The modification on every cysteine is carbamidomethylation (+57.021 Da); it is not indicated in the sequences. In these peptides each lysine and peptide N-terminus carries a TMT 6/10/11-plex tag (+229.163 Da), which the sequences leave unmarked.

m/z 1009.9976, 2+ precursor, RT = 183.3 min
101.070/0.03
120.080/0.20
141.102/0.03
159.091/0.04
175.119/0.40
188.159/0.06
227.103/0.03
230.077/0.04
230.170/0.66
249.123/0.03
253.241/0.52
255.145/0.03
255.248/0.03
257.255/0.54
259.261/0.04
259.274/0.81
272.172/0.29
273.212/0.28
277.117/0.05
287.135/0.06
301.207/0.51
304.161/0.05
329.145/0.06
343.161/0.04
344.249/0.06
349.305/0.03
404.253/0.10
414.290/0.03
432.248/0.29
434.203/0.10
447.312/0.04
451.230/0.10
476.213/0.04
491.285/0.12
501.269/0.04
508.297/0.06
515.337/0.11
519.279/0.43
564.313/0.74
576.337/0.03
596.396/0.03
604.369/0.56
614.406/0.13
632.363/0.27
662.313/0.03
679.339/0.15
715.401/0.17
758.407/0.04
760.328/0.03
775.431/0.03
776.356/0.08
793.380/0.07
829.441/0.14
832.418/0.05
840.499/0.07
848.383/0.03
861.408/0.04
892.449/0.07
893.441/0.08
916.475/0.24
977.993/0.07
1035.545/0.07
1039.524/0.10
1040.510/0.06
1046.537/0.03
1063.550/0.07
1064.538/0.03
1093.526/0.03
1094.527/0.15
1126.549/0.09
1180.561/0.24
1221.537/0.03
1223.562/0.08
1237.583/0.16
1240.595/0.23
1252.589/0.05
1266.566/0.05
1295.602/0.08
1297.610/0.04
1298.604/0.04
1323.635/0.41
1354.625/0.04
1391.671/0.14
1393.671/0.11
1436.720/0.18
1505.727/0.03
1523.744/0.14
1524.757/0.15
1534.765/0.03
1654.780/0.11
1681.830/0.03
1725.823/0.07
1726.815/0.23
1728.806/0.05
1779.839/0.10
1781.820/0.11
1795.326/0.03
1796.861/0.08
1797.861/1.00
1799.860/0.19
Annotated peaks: {"175.119": "y1+ +R", "304.161": "y2+ +E", "451.230": "y3+ +F", "564.313": "y4+ +I", "679.339": "y5+ +D", "793.380": "y6+ +N", "892.449": "y7+ +V", "1039.524": "y8+ +F", "1126.549": "y9+ +S", "1240.595": "y10+ +N", "301.207": "b1+ +A", "432.248": "b2+ +M", "519.279": "b3+ +S", "632.363": "b4+ +I", "893.441": "b6+ +M[Oxidation]N", "287.135": "y2-NH3+", "434.203": "y3-NH3+", "662.313": "y5-NH3+", "776.356": "y6-NH3+", "1223.562": "y10-NH3+", "1436.720": "y12-CH4SO+", "1523.744": "y13-CH4SO+", "1654.780": "y14-CH4SO+", "501.269": "b3-H2O+", "715.401": "b5-CH4SO+", "829.441": "b6-CH4SO+", "916.475": "b7-CH4SO+", "1063.550": "b8-CH4SO+", "1323.635": "b10-NH3+", "273.212": "a1+", "404.253": "a2+", "491.285": "a3+", "604.369": "a4+", "977.993": "precursor-CH4SO++", "329.145": "internal-VND", "343.161": "internal-NDI", "476.213": "internal-FVND", "120.080": "imm F", "230.170": "intact tag", "1524.757": "y13-CH4SO+ iso1"}
Assignment: AMSIM[Oxidation]NSFVNDIFER
How sure: 99%
Other possibilities: -
Chemical formula: C85[13C]4H140N21[15N]O27S2; Calculated monoisotopic mass: 2017.9804 Da; Share of listed intensity explained: 53%; Backbone bonds with an ion: 14 of 14; From protein: Histone H2B (H2B, Q6WV85); Protein positions: 57-71

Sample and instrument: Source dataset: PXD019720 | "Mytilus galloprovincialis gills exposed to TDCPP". Sample source (organism): Mytilus galloprovincialis. Sample conditions: run type: fraction series; material: gills; mixed conditions: control, solvent control (acetone) and TDCPP 10 µg/L at 7 and 28 days; extract: high pH reversed-phase peptide fraction; fraction: fraction 7. For digestion, trypsin was used. For these measurements the instrument was LTQ Orbitrap Elite.